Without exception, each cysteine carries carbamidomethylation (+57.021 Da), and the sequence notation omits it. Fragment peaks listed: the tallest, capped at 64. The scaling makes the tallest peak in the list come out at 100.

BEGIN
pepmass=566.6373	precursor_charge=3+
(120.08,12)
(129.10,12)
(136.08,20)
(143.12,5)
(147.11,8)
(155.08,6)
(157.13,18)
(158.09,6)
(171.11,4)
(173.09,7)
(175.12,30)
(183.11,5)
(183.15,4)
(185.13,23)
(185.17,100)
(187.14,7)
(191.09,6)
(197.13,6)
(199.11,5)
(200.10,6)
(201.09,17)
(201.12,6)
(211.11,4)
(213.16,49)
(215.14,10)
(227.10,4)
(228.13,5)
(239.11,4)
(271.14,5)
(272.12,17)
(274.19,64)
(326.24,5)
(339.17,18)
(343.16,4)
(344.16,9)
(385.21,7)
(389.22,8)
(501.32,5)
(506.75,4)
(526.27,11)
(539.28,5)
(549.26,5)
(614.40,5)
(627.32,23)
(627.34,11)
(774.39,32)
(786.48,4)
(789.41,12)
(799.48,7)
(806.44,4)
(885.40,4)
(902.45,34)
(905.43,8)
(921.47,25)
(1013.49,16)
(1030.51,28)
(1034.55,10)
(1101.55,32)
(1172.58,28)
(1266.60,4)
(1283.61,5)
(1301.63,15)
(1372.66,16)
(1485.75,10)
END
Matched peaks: 175.12 (y1 +R); 274.19 (y2 +V); 389.22 (y3 +D); 526.27 (y4 +H); 627.32 (y5 +T); 774.39 (y6 +F); 902.45 (y7 +Q); 1030.51 (y8 +Q); 1101.55 (y9 +A); 1172.58 (y10 +A); 1301.63 (y11 +E); 1372.66 (y12 +A); 1485.75 (y13 +L); 213.16 (b2 +IV); 326.24 (b3 +L); 158.09 (y1-17); 1013.49 (y8-17); 506.75 (y8-18^2+); 1283.61 (y11-18); 185.17 (a2); 157.13 (LA-28 internal); 173.09 (AE-28 internal); 185.13 (LA internal); 200.10 (AQ internal); 201.09 (AE internal); 239.11 (TH internal); 271.14 (AAQ internal); 272.12 (AEA internal); 343.16 (AEAA internal); 385.21 (LAEA internal); 120.08 (imm F)
Interpretation: IVLAEAAQQFTHDVR
ID confidence: near certain, 99%
Mods: none
Cleavages seen: 13 of 14
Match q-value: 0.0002
Species: Streptomyces rimosus
Observed mass: 1696.890 Da

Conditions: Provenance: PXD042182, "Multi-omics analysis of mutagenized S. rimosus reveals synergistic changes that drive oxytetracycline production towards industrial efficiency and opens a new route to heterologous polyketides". This sample is of Streptomyces rimosus subsp. rimosus origin. The sample: material: cells. Proteins were subjected to digestion with trypsin. The experiment used Q Exactive HF as its mass spectrometer. Charge deconvolution was applied to those fragments whose charge was readable.